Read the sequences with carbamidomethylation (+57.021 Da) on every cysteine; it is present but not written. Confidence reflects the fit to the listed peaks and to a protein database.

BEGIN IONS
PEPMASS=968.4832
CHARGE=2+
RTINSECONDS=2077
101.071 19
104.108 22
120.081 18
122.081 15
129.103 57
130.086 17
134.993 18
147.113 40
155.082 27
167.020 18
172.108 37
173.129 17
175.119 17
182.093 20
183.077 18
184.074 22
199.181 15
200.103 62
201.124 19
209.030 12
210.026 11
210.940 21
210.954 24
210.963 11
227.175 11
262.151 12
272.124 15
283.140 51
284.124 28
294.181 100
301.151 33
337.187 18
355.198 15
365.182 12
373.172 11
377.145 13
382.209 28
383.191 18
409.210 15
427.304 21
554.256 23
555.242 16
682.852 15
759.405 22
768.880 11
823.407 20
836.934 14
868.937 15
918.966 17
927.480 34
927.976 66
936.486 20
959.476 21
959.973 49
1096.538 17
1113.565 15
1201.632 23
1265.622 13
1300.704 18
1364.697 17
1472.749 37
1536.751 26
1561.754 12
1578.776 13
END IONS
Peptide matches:
1. QATVGDVNTARPGM(ox)LDFK, 0.98
Modifications: oxidation on M14
Formula: C82H134N24O28S
Error: -0.1 ppm
Share of listed intensity explained: 70%
Protein match: ACB domain-containing protein (BOX15_Mlig011452g1, A0A267GI81)
Residues: 31-48
Protein's organism: Macrostomum lignano
Observed mass: 1934.952 Da
Stretches of unproven order: Q1-A2, G5-D6, N8-R11, P12-L15
Annotation:
* 101.071 = a1
* 120.081 = F immonium
* 129.103 = y1-H2O
* 130.086 = y1-NH3
* 147.113 = y1
* 155.082 = int(PG)
* 172.108 = a2
* 173.129 = int(TV-CO)
* 182.093 = b2-H2O
* 183.077 = b2-NH3
* 200.103 = b2
* 201.124 = int(TV)
* 272.124 = int(VGD)
* 283.140 = b3-H2O
* 284.124 = b3-NH3
* 294.181 = y2
* 301.151 = b3
* 373.172 = int(TVGD)
* 382.209 = b4-H2O
* 383.191 = b4-NH3
* 409.210 = y3
* 554.256 = b6-H2O
* 555.242 = b6-NH3
* 682.852 = y12^2
* 759.405 = y7-CH4SO
* 768.880 = y14^2
* 823.407 = y7
* 836.934 = y16-CH4SO^2
* 868.937 = y16^2
* 936.486 = prec-CH4SO^2
* 959.476 = prec-H2O^2
* 959.973 = prec-NH3^2
* 1096.538 = b11-NH3
* 1113.565 = b11
* 1201.632 = y11-CH4SO
* 1265.622 = y11
* 1300.704 = y12-CH4SO
* 1364.697 = y12
* 1472.749 = y14-CH4SO
* 1536.751 = y14

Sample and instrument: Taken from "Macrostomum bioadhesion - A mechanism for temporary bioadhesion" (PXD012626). In terms of species, the sample is from Macrostomum lignano. The sample: strain: DV1. Protein digestion was performed with trypsin. Acquisition: HCD on Q Exactive.